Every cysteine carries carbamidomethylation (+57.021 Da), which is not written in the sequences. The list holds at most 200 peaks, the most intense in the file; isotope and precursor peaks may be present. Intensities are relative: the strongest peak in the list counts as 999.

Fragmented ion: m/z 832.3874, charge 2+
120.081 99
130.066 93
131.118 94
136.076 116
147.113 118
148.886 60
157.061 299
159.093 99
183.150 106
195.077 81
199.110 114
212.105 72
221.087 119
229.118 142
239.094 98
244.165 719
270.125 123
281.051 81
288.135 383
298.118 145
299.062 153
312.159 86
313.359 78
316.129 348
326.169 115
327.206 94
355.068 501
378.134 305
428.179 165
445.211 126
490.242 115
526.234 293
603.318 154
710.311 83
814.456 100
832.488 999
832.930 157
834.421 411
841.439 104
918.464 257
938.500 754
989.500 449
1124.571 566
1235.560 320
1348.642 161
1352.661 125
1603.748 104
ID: EWLDMAESVLMDPK 0.99
Mods: none
Elemental formula: C73H114N16O24S2
Calculated monoisotopic mass: 1662.7633 Da
Precursor error: -1.9 ppm
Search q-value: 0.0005
Protein match: Uncharacterized protein LOC113498483 isoform X4 (LOC113498483, A0A7E5W1A3)
Observed mass: 1662.760 Da
Order not fixed by the main ion series: E1-W2, D4-M5, E7-V9, M11-D12
Peaks accounted for: 147.113 y1 | 244.165 y2 | 490.242 y4 | 603.318 y5 | 918.464 y8 | 989.500 y9 | 1235.560 y11 | 1348.642 y12 | 316.129 b2 | 298.118 b2-18 | 526.234 b4-18 | 288.135 a2 | 159.093 imm W

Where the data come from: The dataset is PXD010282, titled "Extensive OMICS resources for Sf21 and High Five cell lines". Organisms in this study: Spodoptera frugiperda and Trichoplusia ni. Conditions of this sample: strain: High Five; material: cells; extract: tryptic peptides, high pH reversed-phase prefractionated; method: MaxQuant Andromeda peak list, HCD FTMS. The peptides come from proteins digested with trypsin. The peak lists were processed by MaxQuant, which moves fragments of known charge to their 1+ m/z.